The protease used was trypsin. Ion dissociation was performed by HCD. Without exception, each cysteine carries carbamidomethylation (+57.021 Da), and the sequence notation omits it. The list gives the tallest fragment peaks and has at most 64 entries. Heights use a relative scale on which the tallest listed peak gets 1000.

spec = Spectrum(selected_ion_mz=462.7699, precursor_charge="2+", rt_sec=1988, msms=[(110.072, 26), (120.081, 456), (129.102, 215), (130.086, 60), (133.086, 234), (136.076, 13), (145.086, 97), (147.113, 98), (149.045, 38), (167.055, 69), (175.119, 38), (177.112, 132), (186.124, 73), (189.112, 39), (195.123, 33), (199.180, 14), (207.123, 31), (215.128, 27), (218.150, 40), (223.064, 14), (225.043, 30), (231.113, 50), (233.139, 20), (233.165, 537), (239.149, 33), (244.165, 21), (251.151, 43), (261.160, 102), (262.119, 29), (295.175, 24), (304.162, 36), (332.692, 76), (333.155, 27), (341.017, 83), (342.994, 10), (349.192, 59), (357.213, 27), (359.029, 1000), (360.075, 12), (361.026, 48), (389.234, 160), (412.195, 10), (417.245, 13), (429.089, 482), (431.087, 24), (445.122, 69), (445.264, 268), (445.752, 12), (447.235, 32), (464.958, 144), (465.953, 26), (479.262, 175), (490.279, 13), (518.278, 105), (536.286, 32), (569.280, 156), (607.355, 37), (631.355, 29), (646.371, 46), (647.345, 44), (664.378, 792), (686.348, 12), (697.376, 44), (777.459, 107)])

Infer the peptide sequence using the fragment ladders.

Precursor m/z 462.7699, charge 2+, neutral mass 923.525 Da.

y ions, from the C-terminus, starting at water plus a proton (19.018):
y1 147.113: +128.095 = K
y2 218.150: +71.037 = A
y ion 479.262: +261.112 = a gap (could be F + N, in either order)
y ion 607.355: +128.093 = K
y ion 664.378: +57.023 = G
y ion 777.459: +113.081 = L/I
Mass difference, last y ion to MH+: 147.07 = F

Putting the steps together: FLGK{261.112}AK. This is not a full sequence. I and L are not distinguished.

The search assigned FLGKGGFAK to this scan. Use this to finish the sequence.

Gap 261.112 -> GGF (261.111)
Whole peptide: calculated 923.523 Da, measured 923.525.

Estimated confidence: 99%
Fragment matches: y1 147.113, y2 218.150, y5 479.262, y6 607.355, y7 664.378, y7^2+ 332.692, y8 777.459, y8^2+ 389.234, b2 261.160, y1-18 129.102, y1-17 130.086, y7-17 647.345, b4-17^2+ 215.128, a2 233.165, internal GGF 262.119, internal GGFA 333.155, immonium F 120.081